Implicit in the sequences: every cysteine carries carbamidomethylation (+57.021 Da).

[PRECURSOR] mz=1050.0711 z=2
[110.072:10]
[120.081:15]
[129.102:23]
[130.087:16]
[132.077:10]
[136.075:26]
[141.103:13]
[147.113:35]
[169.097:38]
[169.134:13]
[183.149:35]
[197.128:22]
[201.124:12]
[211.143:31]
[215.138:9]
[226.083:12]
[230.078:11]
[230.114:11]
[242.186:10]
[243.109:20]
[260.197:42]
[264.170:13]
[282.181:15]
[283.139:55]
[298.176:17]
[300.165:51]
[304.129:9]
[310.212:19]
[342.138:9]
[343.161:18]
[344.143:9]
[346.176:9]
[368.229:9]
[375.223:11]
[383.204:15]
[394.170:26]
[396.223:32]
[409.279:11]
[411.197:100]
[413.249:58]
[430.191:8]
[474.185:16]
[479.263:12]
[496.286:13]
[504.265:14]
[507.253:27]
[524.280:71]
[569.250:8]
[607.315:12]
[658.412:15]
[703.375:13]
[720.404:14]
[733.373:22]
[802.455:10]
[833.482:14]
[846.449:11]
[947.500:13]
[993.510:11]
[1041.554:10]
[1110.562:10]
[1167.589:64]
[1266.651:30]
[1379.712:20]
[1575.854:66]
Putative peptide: IPANQPVLVGYTLTQEDIK
How sure: 0.50
Runners-up: IPANQPVLVGYTLTQEDLK, 0.50
These differ only by I and L, which have the same mass.
Observed mass: 2098.128 Da
Matched peaks under the best match: 129.102 -> y1-H2O, 130.087 -> y1-NH3, 136.075 -> imm Y, 141.103 -> int. PA-CO, 147.113 -> y1, 169.097 -> int. PA, 169.134 -> int. PV-CO, 183.149 -> a2, 197.128 -> int. PV, 211.143 -> b2, 215.138 -> int. TL, 230.114 -> int. TQ, 242.186 -> y2-H2O, 243.109 -> int. NQ, 260.197 -> y2, 264.170 -> b3-H2O, 282.181 -> b3, 283.139 -> int. PAN, 310.212 -> int. PVL, 368.229 -> a4, 375.223 -> y3, 396.223 -> b4, 409.279 -> int. PVLV, 411.197 -> int. PANQ, 474.185 -> int. TQED, 496.286 -> a5, 504.265 -> y4, 507.253 -> b5-NH3, 524.280 -> b5, 607.315 -> int. PANQPV, 703.375 -> b7-NH3, 720.404 -> b7, 733.373 -> y6, 833.482 -> b8, 846.449 -> y7, 947.500 -> y8, 1041.554 -> precursor-NH3 2+, 1110.562 -> y9, 1167.589 -> y10, 1266.651 -> y11, 1575.854 -> y14

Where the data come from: Peptides were produced with trypsin as the protease. Instrument: Q Exactive, HCD.